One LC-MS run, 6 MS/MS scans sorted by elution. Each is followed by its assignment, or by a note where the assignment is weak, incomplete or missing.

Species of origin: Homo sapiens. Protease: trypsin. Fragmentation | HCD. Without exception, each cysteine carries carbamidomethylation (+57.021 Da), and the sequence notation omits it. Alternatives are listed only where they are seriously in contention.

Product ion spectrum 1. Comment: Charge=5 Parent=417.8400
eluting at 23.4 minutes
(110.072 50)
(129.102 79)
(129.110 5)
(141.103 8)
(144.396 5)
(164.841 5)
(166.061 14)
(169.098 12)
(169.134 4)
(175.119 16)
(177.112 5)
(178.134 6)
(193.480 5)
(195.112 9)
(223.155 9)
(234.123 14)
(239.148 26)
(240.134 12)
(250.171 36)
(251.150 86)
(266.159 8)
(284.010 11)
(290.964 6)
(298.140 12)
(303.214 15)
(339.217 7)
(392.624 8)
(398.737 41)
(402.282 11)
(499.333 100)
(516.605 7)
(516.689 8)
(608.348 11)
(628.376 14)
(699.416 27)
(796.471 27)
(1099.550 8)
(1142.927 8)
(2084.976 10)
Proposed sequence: LHKGTALHSSQKPAEPVKR at M+1
Confidence: good
Molecular formula: C91H154N30O26
Annotated peaks:
mz,ion
499.33,y4
251.15,b2
110.07,immonium H
398.74,y7++
250.17,y4++
796.47,y7
699.42,y6
175.12,y1
303.21,y2
628.38,y5
298.14,internal-PAE
169.10,internal-PA
402.28,y3
608.35,b6
223.16,a2
266.16,y7+++
141.10,internal-PA-CO

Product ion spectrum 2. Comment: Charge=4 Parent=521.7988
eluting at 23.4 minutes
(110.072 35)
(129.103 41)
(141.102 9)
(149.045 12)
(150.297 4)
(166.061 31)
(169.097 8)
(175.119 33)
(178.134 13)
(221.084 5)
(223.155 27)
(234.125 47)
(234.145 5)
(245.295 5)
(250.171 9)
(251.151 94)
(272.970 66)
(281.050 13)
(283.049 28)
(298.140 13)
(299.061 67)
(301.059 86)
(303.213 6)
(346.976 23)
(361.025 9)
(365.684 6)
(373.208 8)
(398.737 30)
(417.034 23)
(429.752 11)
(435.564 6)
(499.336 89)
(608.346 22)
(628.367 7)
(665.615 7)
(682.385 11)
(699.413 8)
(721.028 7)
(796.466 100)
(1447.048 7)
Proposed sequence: LHKGTALHSSQKPAEPVKR
Confidence: firm
Molecular formula: C91H154N30O26
Annotated peaks:
mz,ion
796.47,y7
251.15,b2
499.34,y4
110.07,immonium H
175.12,y1
398.74,y7++
223.16,a2
608.35,b6
298.14,internal-PAE
682.39,y12++
429.75,b8++
141.10,internal-PA-CO
250.17,y4++
699.41,y6
169.10,internal-PA
628.37,y5
303.21,y2

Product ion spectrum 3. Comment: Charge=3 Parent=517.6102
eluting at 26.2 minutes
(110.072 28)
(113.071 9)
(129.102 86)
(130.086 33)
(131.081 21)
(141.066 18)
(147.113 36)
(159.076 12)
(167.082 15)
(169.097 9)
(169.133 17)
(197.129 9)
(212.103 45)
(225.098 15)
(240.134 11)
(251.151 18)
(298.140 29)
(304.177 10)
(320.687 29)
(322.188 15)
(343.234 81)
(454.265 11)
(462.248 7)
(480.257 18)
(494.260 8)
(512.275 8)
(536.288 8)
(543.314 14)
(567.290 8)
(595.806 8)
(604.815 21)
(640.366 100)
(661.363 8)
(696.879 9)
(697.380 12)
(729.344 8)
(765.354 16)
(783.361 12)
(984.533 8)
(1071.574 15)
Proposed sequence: GTALHSSQ[Deamidated]KPAEPVK
Confidence: firm
Molecular formula: C67H111N19O23
Annotated peaks:
mz,ion
640.37,y6
129.10,y1-H2O
343.23,y3
212.10,b3-H2O
147.11,y1
130.09,y1-NH3
298.14,internal-PAE
320.69,y6++
110.07,immonium H
604.82,y11++
131.08,a2
480.26,b5
141.07,b2-H2O
251.15,internal-LH
169.13,internal-PV-CO
765.35,b8-H2O
322.19,internal-ALH
1071.57,y10
225.10,internal-HS
543.31,y5
783.36,b8
159.08,b2
697.38,y13++ isotope
454.27,y4-H2O
197.13,internal-PV
169.10,internal-PA
696.88,y13++
661.36,y12++
494.26,internal-PAEPV
984.53,y9
595.81,y11-H2O++
567.29,b6
536.29,y10++
462.25,b5-H2O

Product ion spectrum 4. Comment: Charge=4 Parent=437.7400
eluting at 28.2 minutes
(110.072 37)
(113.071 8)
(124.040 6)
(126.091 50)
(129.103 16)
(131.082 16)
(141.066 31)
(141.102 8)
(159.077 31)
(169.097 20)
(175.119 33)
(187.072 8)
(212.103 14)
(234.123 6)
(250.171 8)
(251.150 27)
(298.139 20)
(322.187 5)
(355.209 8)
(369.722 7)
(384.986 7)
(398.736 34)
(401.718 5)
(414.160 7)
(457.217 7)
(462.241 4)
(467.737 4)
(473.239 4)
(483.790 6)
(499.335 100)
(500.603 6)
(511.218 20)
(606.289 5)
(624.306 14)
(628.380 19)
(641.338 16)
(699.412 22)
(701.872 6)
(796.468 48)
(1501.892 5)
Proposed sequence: GTALHSSQK[Acetyl]PAEPVKR
Confidence: fair
Next best: [Acetyl]-GTALHSSQKPAEPVKR - speculative
These differ only in where the modification sits.
Annotated peaks, assuming the first:
mz,ion
499.34,y4
126.09,immonium K(ac)-NH3
796.47,y7
110.07,immonium H
398.74,y7++
175.12,y1
141.07,b2-H2O
159.08,b2
251.15,internal-LH
699.41,y6
298.14,internal-PAE
169.10,internal-PA
628.38,y5
131.08,a2
212.10,b3-H2O
250.17,y4++
141.10,internal-PA-CO
483.79,y8++
322.19,internal-ALH
462.24,b5-H2O
467.74,b9-H2O++

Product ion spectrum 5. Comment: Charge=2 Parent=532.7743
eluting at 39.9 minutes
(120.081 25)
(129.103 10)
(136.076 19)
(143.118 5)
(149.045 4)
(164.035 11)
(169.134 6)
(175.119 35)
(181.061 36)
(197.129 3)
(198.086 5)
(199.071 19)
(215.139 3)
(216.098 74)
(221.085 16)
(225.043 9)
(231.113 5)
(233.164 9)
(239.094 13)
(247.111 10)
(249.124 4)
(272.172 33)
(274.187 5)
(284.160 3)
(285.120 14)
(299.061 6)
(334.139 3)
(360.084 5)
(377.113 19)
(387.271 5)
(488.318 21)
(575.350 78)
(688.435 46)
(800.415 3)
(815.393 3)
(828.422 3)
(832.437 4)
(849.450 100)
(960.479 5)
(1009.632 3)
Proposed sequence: SQ[Deamidated]CLSTLVR
Confidence: firm
Molecular formula: C43H77N13O16S
Annotated peaks:
mz,ion
575.35,y5
688.44,y6
175.12,y1
488.32,y4
377.11,b3
199.07,b2-H2O
960.48,y8-NH3
387.27,y3
360.08,b3-NH3
274.19,y2

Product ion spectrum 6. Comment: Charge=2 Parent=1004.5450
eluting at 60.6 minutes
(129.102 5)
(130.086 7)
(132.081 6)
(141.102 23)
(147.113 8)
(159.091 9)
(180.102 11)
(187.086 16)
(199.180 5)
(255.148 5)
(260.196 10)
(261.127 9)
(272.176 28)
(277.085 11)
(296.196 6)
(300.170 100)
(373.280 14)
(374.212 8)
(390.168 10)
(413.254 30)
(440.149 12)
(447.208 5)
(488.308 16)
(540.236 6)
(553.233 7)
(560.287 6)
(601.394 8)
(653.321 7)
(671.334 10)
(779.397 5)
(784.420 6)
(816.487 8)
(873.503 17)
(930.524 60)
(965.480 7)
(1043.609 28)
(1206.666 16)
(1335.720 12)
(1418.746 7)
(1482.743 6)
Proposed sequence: LWIIM[Oxidation]EYLGGGSALDLLK
Confidence: firm
Molecular formula: C94H150N20O26S
Annotated peaks:
mz,ion
300.17,b2
930.52,y10
413.25,b3
272.18,a2
1043.61,y11
873.50,y9
1206.67,y12
488.31,y4
373.28,y3
440.15,internal-M[Oxidation]EY
1335.72,y13
277.09,internal-M[Oxidation]E
390.17,internal-IM[Oxidation]E
260.20,y2
159.09,immonium W
261.13,internal-IM[Oxidation]
816.49,y8
147.11,y1
374.21,internal-IIM[Oxidation]
601.39,y5
1418.75,y14-CH4SO
553.23,internal-IM[Oxidation]EY
965.48,b7
130.09,y1-NH3
1482.74,y14
560.29,internal-WIIM[Oxidation]
129.10,y1-H2O